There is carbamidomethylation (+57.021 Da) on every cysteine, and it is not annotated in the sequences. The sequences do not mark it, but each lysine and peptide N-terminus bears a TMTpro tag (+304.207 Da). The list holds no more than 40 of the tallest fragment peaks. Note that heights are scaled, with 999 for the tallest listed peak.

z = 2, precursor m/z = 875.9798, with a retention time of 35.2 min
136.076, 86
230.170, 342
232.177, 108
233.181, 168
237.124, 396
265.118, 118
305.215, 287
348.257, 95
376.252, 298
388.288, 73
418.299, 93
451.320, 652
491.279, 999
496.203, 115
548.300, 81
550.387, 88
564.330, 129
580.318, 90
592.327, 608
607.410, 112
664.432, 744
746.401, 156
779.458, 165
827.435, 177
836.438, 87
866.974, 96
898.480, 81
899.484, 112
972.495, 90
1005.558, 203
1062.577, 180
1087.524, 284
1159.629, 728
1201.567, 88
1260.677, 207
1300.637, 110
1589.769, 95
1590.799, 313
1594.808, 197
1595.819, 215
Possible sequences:
1) ADTPGPEDGGVK: 99%
PTMs: only the fixed ones
Monoisotopic mass: 1749.9394 Da
Bonds covered: 10 of 11
Precursor neutral mass: 1749.945 Da
Residues the ladder does not order: P6-E7
Identified fragments:
136.076, 86 (n/a)
230.170, 342 (n/a)
232.177, 108 (n/a)
233.181, 168 (n/a)
237.124, 396 (n/a)
265.118, 118 (n/a)
305.215, 287 (whole tag)
348.257, 95 (a1)
376.252, 298 (b1)
388.288, 73 (n/a)
418.299, 93 (n/a)
451.320, 652 (y1)
491.279, 999 (b2)
496.203, 115 (PGPED internal)
548.300, 81 (n/a)
550.387, 88 (y2)
564.330, 129 (a3)
580.318, 90 (y9^2)
592.327, 608 (b3)
607.410, 112 (y3)
664.432, 744 (y4)
746.401, 156 (b5)
779.458, 165 (y5)
827.435, 177 (n/a)
836.438, 87 (n/a)
866.974, 96 (p-H2O^2)
898.480, 81 (n/a)
899.484, 112 (n/a)
972.495, 90 (b7)
1005.558, 203 (y7)
1062.577, 180 (y8)
1087.524, 284 (b8)
1159.629, 728 (y9)
1201.567, 88 (b10)
1260.677, 207 (y10)
1300.637, 110 (b11)
1589.769, 95 (n/a)
1590.799, 313 (n/a)
1594.808, 197 (n/a)
1595.819, 215 (n/a)

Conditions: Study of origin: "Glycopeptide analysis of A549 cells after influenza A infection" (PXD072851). Experimental condition: organism: Homo sapiens; influenza A virus; strain: A549; material: cells; fraction: F14. Protease used: trypsin. Fragmented by HCD.